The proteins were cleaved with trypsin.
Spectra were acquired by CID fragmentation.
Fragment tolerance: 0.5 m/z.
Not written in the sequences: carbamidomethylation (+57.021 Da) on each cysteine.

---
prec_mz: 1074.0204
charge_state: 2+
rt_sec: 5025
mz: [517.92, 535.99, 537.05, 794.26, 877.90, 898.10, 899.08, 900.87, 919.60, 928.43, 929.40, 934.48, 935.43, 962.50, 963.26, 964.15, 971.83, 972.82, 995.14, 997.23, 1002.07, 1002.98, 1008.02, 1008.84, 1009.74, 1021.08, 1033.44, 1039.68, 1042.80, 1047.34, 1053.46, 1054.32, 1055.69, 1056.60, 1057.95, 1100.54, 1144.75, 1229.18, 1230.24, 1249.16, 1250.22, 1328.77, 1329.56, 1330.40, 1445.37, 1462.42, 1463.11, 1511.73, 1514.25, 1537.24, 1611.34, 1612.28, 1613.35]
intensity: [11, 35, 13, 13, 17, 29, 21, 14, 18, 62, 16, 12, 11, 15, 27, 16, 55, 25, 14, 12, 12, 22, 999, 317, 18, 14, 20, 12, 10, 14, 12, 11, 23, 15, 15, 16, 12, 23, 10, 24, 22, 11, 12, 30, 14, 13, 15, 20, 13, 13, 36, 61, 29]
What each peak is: 928.43: b17++, 971.83: b18++, 1611.34: y15, 535.99: b4, 898.10: b8, 1249.16: y11, 1250.22: y11 isotope, 899.08: b8 isotope, 537.05: b4 isotope
Sequences that fit:
1) DYKEPPPAPLFEAGELTSW (50%)
2) something else (50%)